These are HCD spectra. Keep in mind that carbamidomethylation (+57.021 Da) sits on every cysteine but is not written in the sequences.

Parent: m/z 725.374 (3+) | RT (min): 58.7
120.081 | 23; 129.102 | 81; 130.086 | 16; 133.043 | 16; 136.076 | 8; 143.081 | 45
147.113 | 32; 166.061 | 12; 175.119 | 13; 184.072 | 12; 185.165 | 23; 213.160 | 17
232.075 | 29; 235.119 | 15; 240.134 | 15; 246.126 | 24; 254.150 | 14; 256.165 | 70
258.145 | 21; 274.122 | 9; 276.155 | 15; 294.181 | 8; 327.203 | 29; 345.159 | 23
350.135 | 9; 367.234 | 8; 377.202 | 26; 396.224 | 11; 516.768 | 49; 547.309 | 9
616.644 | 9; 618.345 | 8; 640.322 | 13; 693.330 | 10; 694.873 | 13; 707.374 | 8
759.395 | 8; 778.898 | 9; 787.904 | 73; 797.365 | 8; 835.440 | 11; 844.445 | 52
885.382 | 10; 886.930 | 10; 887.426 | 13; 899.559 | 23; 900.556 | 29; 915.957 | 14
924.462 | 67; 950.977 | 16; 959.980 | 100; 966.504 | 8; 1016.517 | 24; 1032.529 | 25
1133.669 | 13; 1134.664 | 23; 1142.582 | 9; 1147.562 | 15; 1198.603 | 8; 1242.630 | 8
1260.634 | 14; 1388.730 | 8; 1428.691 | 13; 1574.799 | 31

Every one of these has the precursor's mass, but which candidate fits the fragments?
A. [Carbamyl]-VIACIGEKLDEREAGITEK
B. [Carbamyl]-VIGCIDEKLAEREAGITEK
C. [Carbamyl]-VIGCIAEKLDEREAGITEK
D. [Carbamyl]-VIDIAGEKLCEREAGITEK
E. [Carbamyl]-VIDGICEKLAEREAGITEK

A; [Carbamyl]-VIACIGEKLDEREAGITEK.

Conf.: 99%
Assigned peaks: 129.102 (y1-H2O); 130.086 (y1-NH3); 133.043 (C(cam) immonium); 143.081 (b1); 147.113 (y1); 232.075 (internal AC); 246.126 (internal CI-CO); 256.165 (b2); 258.145 (y2-H2O); 274.122 (internal CI); 276.155 (y2); 327.203 (b3); 345.159 (internal IAC); 377.202 (y3); 516.768 (y9++); 547.309 (y5); 616.644 (y16+++); 618.345 (y6); 640.322 (y17+++); 694.873 (y12++); 759.395 (y13++); 787.904 (y14++); 835.440 (y15-H2O++); 844.445 (y15++); 915.957 (y16-NH3++); 924.462 (y16++); 950.977 (y17-H2O++); 959.980 (y17++); 1016.517 (y18++); 1032.529 (y9); 1142.582 (b10); 1147.562 (y10); 1242.630 (y11-H2O); 1260.634 (y11); 1388.730 (y12); 1574.799 (y14)